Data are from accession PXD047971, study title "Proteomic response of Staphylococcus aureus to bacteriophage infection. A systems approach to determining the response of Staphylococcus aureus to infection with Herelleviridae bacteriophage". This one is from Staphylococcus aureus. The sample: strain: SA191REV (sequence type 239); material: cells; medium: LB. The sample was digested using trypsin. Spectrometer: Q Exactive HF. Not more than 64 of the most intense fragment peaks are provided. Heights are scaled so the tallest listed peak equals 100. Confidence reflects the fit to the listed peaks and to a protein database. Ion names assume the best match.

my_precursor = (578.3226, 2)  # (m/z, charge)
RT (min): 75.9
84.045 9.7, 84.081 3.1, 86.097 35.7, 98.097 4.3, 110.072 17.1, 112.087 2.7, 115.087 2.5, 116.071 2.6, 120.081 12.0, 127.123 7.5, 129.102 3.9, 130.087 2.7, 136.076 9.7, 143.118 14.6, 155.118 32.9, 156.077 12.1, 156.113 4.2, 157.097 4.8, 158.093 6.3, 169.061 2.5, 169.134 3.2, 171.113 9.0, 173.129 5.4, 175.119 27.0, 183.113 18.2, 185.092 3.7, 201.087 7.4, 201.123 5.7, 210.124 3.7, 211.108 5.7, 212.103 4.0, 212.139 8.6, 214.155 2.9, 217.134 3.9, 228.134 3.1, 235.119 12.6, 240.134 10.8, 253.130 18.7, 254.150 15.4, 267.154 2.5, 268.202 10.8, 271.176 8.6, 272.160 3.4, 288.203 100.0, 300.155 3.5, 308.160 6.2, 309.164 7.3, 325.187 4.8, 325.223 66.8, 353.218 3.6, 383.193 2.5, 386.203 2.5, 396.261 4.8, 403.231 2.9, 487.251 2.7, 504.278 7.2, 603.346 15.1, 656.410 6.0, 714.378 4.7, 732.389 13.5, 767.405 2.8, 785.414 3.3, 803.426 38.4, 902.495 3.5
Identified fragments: {"288.203": "y2", "325.223": "a4", "803.426": "y7", "86.097": "immonium L/I", "155.118": "internal T[Dehydrated]V-CO", "175.119": "y1", "183.113": "internal T[Dehydrated]V", "254.150": "b3", "603.346": "y5", "143.118": "a2", "732.389": "y6", "84.045": "immonium E-H2O", "171.113": "b2", "271.176": "y2-NH3", "201.087": "internal AE", "504.278": "y4", "158.093": "y1-NH3", "201.123": "internal VT", "173.129": "internal VT-CO", "714.378": "y6-H2O", "353.218": "b4", "902.495": "y8", "300.155": "internal VAE", "785.414": "y7-H2O", "403.231": "y3", "112.087": "immonium R-NH3", "487.251": "y4-NH3", "386.203": "y3-NH3", "383.193": "internal T[Dehydrated]VAE"}
Candidate sequences: {"GLT[Dehydrated]VAEVTDLR": "85%"}
Mods: dehydration on T3
Formula: C50H86N14O17
Monoisotopic mass: 1154.6295 Da
Mass error: +1.0 ppm
Share of listed intensity explained: 68%
Cleavages seen: 9 of 10
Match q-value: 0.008
Neutral mass: 1154.631 Da
Residues the ladder does not order: G1-L2